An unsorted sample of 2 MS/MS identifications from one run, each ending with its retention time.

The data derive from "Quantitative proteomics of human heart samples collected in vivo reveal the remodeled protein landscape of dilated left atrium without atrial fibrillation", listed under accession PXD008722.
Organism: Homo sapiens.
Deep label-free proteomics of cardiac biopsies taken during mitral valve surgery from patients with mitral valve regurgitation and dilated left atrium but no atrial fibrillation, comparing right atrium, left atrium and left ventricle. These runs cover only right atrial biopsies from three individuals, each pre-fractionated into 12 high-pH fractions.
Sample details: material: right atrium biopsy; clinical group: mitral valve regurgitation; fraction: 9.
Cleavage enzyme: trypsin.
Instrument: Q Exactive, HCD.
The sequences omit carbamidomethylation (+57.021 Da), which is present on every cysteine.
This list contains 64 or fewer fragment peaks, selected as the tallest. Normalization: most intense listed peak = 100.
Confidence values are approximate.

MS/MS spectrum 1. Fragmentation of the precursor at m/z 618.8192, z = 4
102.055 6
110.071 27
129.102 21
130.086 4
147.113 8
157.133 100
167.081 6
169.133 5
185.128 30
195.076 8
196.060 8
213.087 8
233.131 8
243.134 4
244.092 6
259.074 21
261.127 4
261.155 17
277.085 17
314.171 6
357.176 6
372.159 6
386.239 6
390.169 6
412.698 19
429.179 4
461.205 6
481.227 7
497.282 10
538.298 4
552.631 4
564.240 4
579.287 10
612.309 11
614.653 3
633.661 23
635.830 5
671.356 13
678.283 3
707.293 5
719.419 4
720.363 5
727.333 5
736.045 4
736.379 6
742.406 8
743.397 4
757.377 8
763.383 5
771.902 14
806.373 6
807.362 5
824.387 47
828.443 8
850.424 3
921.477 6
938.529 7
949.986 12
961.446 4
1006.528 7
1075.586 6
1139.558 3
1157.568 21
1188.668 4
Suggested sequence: AIEM(ox)LGGELGSKIPVHPN(deam)DHVNK [0.98]
Fragment assignments:
ion	m/z
a2+	157.13
y7+	824.39
b2+	185.13
imm(H)	110.07
y18+++	633.66
y1-H2O+	129.10
int(EM(ox)-H2O)	259.07
y10+	1157.57
y7++	412.70
y2+	261.16
int(EM(ox))	277.09
y14++	771.90
y19+++	671.36
y18++	949.99
y5+	612.31
y10++	579.29
y4+	497.28
y1+	147.11
y15++	828.44
int(PN(deam))	213.09
int(M(ox)L-CO)	233.13
y19++	1006.53
y8++	481.23
b3+	314.17
y7-H2O+	806.37
int(LGSK)	386.24
imm(E)	102.06
y17++	921.48
int(LGGE)	357.18
int(IEM(ox)-H2O)	372.16
int(GGE)	244.09
b4+	461.21
int(IEM(ox))	390.17
y6+	727.33
y7-NH3+	807.36
y20+++	720.36
y21+++	763.38
y11++	635.83
y8+	961.45
y13++	743.40
y1-NH3+	130.09
int(PN(deam)DHV)	564.24
int(M(ox)L)	261.13
int(IE)	243.13
y15+++	552.63
y17+++	614.65
y10-H2O+	1139.56
int(PN(deam)DHVN)	678.28
RT (min): 38.0

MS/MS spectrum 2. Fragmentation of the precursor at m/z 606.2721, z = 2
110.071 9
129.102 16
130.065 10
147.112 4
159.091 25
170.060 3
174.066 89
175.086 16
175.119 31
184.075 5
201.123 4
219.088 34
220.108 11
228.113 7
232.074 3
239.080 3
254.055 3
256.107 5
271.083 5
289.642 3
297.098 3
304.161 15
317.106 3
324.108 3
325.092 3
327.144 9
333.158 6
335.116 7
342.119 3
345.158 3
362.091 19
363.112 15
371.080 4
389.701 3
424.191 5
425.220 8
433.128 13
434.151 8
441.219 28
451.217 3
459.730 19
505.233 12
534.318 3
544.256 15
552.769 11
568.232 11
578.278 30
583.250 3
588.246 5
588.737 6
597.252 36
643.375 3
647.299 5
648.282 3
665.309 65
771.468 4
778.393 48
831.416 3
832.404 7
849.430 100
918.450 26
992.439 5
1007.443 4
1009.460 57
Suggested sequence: W(ox)CALSHHER [0.90]
Fragment assignments:
ion	m/z
y7+	849.43
y5+	665.31
y8+	1009.46
y6+	778.39
y1+	175.12
y4+	578.28
y3+	441.22
imm(W)	159.09
a1+	175.09
y2+	304.16
b2+	363.11
y8++	505.23
imm(H)	110.07
b3+	434.15
y7++	425.22
a2+	335.12
y7-NH3+	832.40
y5++	333.16
y3-NH3+	424.19
y8-NH3+	992.44
y5-H2O+	647.30
int(LS)	201.12
int(CA)	232.07
y4++	289.64
y6++	389.70
y5-NH3+	648.28
y7-H2O+	831.42
int(CAL)	345.16
RT (min): 9.3